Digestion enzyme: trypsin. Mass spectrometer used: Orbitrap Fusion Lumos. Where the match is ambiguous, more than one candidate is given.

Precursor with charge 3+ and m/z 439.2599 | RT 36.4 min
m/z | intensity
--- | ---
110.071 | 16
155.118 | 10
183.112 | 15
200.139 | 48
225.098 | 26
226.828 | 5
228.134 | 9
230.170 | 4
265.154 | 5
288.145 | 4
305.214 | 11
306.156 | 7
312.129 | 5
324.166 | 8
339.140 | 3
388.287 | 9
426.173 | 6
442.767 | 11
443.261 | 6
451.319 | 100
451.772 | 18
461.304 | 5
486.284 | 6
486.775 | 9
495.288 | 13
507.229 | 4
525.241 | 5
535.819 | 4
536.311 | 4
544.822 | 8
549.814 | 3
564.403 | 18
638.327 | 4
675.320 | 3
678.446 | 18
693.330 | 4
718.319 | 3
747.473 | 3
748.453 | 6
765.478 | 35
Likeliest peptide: NLVSHSNIK(tmtpro)
Probability correct: 99%
Bond coverage: 7 of 8
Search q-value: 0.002
Protein match: Large ribosomal subunit protein bL28 (rpmB, A0A150WF15)
Location: 15-23
Organism: Bdellovibrio bacteriovorus
Measured neutral mass: 1314.758 Da
Fragment ions:
mz,ion
451.319,y1
564.403,y2
678.446,y3
765.478,y4
451.772,y5^2
495.288,y6^2
544.822,y7^2
228.134,b2
638.327,b6
747.473,y4-H2O
748.453,y4-NH3
442.767,y5-H2O^2
443.261,y5-NH3^2
486.284,y6-H2O^2
486.775,y6-NH3^2
535.819,y7-H2O^2
536.311,y7-NH3^2
200.139,a2
225.098,SH internal
306.156,VSH-H2O internal
312.129,SHS internal
324.166,VSH internal
339.140,HSN internal
426.173,SHSN internal
110.071,immonium H
305.214,tag ion